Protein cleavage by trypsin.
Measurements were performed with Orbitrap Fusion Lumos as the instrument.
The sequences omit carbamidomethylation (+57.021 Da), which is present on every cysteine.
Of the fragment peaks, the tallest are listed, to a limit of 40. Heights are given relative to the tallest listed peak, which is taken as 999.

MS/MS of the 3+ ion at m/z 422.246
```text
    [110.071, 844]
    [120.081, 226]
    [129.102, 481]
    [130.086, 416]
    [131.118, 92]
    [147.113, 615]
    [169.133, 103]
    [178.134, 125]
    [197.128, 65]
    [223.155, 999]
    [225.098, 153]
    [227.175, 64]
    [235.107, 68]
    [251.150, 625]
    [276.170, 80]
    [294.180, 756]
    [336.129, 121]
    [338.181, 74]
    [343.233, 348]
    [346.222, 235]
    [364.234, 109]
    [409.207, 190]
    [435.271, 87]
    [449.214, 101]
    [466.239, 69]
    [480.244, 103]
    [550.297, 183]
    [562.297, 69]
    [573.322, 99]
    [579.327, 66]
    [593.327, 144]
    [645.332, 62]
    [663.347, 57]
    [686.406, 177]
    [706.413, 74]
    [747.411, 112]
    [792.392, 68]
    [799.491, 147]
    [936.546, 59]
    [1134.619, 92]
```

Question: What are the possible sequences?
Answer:
  LQSHLLTEPVK 99%

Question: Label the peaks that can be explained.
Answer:
| m/z | ion |
|---|---|
| 110.071 | H immonium |
| 147.113 | y1 |
| 129.102 | y1-18 |
| 130.086 | y1-17 |
| 343.233 | y3 |
| 686.406 | y6 |
| 799.491 | y7 |
| 364.234 | int HLL |
| 449.214 | b4-17 |
| 573.322 | y5 |
| 1134.619 | y10-17 |
| 338.181 | int SHL |
| 466.239 | b4 |
| 562.297 | b5-17 |
| 579.327 | b5 |
| 936.546 | y8 |